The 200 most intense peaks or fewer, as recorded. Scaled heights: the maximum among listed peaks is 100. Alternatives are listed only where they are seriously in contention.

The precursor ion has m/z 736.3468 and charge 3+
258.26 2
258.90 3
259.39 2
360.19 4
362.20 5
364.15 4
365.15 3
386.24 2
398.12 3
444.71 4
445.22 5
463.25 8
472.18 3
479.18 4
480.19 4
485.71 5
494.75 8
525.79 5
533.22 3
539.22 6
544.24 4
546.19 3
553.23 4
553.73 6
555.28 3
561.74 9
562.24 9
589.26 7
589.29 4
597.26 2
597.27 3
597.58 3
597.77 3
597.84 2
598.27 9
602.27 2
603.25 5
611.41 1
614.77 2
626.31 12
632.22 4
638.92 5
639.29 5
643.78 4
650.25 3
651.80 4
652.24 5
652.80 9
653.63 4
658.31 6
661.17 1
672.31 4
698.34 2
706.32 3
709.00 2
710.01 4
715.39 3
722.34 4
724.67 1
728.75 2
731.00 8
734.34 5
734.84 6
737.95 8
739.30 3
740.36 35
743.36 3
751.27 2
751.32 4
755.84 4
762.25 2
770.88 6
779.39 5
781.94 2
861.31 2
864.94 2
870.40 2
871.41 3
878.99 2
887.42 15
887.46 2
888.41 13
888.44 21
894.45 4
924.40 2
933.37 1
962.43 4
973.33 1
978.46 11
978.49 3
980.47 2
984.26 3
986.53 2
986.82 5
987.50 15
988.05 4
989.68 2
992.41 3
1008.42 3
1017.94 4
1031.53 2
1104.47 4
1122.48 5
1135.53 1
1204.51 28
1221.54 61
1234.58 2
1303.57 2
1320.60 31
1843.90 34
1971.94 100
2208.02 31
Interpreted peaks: 1221.54 b11, 740.36 y6, 1843.90 y16, 1320.60 b12, 1204.51 b11-NH3, 887.42 y7, 626.31 y5, 978.46 y17-NH3++, 561.74 b10++, 562.24 b10++ isotope, 463.25 y4, 734.84 b13++ isotope, 658.31 y17+++, 770.88 y13-NH3++, 1122.48 b10, 734.34 b13++, 362.20 y3, 779.39 y13++, 632.22 b6-H2O, 651.80 b12-H2O++, 722.34 y6-H2O, 364.15 b3, 479.18 b4, 1104.47 b10-H2O, 553.23 b10-NH3++, 650.25 b6, 1008.42 b9, 762.25 b7-NH3, 602.27 b11-H2O++, 864.94 y15++, 870.40 y7-NH3, 1303.57 b12-NH3
Top candidate: SFEDGNEKTNVVFNYTNTK [99%]
Mods: none
Mass error: +0.3 ppm
Backbone bonds with an ion: 12 of 18
Taxon: Flavobacterium johnsoniae
Measured neutral mass: 2206.019 Da
Peptide ends: one end was not made by the enzyme

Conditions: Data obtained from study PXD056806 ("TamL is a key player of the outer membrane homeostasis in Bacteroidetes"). Origin (species): Flavobacterium johnsoniae. The sample: medium: CYE medium. Enzyme used for proteolysis: trypsin. Acquisition was done on timsTOF Pro.